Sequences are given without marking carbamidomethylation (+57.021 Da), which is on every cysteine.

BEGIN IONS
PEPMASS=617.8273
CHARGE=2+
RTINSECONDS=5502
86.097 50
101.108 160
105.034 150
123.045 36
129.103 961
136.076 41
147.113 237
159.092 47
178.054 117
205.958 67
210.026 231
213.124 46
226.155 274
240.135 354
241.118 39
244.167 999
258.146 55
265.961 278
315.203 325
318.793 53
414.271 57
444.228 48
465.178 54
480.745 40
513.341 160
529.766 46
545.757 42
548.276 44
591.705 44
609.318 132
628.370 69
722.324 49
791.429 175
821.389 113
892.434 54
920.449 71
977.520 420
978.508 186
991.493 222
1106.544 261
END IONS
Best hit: KEWYDVVAPK
Confidence in the match: 99%
Could also be: nothing close
Mods: none
Precursor mass error: +0.5 ppm
Share of listed intensity explained: 79%
Measured neutral mass: 1233.640 Da
Order not fixed by the main ion series: none
Explained peaks: a1 101.108; y1-H2O 129.103; immonium Y 136.076; y1 147.113; immonium W 159.092; y2-H2O 226.155; b2-H2O 240.135; b2-NH3 241.118; y2 244.167; b2 258.146; y3 315.203; y4 414.271; b3 444.228; WYD internal 465.178; y8-NH3++ 480.745; y5 513.341; parent-NH3++ 609.318; y6 628.370; b5 722.324; y7 791.429; b6 821.389; b7 920.449; y8 977.520; b8 991.493; y9 1106.544

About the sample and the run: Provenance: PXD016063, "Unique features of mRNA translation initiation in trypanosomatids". Species in the dataset: Leishmania tarentolae and Trypanosoma cruzi strain CL Brener. Proteins precipitated with ammonium acetate in methanol, trypsin digested, analysed by nanoLC-MS/MS on a Q Exactive Plus with EASY-nLC 1000. The enzyme used for digestion was trypsin.